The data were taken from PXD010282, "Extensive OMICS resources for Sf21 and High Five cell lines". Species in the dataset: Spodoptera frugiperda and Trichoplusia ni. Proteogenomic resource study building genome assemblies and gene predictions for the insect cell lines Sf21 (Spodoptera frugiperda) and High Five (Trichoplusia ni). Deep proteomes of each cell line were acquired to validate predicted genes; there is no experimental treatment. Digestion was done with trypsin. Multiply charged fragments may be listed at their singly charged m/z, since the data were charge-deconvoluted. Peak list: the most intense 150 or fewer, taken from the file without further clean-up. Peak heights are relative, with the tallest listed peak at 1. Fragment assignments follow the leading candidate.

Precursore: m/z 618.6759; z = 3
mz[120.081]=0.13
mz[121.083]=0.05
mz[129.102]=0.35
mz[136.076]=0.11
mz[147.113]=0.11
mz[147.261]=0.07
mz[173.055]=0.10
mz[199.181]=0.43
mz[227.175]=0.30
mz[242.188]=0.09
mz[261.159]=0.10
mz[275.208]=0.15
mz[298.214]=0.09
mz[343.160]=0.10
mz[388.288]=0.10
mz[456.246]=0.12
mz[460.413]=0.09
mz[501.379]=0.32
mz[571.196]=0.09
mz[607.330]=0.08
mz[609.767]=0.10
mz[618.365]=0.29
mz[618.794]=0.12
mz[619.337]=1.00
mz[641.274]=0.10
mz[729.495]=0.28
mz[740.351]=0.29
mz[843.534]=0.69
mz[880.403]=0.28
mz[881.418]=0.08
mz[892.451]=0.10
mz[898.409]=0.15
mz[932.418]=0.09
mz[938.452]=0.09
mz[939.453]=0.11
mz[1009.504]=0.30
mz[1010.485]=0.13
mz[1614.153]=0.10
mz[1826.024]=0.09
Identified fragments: 147.113: y1 +K, 275.208: y2 +K, 388.288: y3 +I, 501.379: y4 +L, 729.495: y6 +DI, 843.534: y7 +N, 173.055: b2 +DG, 641.274: b6, 740.351: b7 +V, 898.409: b9 +GT, 129.102: y1-H2O, 880.403: b9-H2O, 199.181: internal IL-CO, 227.175: internal IL, 242.188: internal IK, 343.160: internal LND, 456.246: internal LNDI
First choice: DGALHM[Oxidation]VGTLNDILIKK
Estimated confidence: 0.99
Mods: oxidation on M6 | Formula: C81H140N22O25S | Precursor mass error: -1.2 ppm | Matched intensity: 54% | Bond coverage: 10 of 16 | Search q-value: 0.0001 | Residues the ladder does not order: D1-G2, A3-M6, G8-T9, D12-I13